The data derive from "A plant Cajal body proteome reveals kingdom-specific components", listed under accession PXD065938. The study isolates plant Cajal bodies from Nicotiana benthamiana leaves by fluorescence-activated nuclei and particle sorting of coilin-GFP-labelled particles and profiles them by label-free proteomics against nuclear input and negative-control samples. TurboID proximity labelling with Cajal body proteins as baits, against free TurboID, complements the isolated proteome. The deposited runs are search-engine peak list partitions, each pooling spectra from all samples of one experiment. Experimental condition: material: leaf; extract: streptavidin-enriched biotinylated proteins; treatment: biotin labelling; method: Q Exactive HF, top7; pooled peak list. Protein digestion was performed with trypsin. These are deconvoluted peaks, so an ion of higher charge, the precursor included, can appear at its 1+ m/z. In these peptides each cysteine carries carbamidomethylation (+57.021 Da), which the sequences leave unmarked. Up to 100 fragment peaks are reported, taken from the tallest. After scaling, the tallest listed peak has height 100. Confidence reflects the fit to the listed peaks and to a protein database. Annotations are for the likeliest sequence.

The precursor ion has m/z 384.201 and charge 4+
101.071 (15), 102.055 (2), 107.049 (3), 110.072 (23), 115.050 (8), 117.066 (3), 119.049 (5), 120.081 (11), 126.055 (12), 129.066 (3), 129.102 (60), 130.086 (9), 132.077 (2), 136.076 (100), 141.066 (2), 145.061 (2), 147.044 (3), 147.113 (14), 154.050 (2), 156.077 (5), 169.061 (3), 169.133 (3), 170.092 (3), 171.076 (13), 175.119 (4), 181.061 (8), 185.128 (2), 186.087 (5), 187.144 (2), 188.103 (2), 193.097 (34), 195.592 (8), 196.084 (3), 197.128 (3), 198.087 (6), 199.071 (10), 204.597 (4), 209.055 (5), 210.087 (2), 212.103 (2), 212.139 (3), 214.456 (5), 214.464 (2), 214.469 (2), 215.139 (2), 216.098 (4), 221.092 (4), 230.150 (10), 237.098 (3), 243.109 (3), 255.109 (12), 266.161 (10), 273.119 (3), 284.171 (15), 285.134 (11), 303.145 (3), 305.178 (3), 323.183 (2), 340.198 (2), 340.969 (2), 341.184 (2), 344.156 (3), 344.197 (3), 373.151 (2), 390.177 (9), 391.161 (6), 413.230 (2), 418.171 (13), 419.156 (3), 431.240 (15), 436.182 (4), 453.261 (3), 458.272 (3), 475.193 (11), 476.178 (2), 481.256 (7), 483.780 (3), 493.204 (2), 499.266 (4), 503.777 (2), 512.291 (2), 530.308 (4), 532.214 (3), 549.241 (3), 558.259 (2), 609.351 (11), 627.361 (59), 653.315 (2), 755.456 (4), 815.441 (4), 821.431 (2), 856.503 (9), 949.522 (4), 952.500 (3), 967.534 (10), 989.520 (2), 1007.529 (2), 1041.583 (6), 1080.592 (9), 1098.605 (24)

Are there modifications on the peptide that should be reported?
No, there is none to report.

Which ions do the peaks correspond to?
147.11 y1, 284.17 y2, 431.24 y3, 530.31 y4, 627.36 y5, 755.46 y6, 856.50 y7, 1041.58 y9, 1098.61 y10, 216.10 b2, 273.12 b3, 436.18 b4, 493.20 b5, 129.10 y1-H2O, 130.09 y1-NH3, 266.16 y2-H2O, 413.23 y3-H2O, 967.53 y8-NH3, 483.78 y8-H2O^2+, 512.29 y9-H2O^2+, 1080.59 y10-H2O, 198.09 b2-H2O, 199.07 b2-NH3, 255.11 b3-H2O, 418.17 b4-H2O, 419.16 b4-NH3, 475.19 b5-H2O, 476.18 b5-NH3, 532.21 b6-H2O, 101.07 a1, 188.10 a2, 115.05 internal GG, 117.07 internal SG-CO, 145.06 internal SG, 169.13 internal PV-CO, 186.09 internal GQ, 193.10 internal GY-CO, 197.13 internal PV, 212.14 internal TK-H2O, 221.09 internal GY, 230.15 internal TK, 243.11 internal GGQ, 285.13 internal FH, 344.16 internal GGQT, 344.20 internal PVF, 481.26 internal PVFH, 110.07 immonium H, 120.08 immonium F, 136.08 immonium Y

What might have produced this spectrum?
QSGYGGQTKPVFHK
Confidence: 99%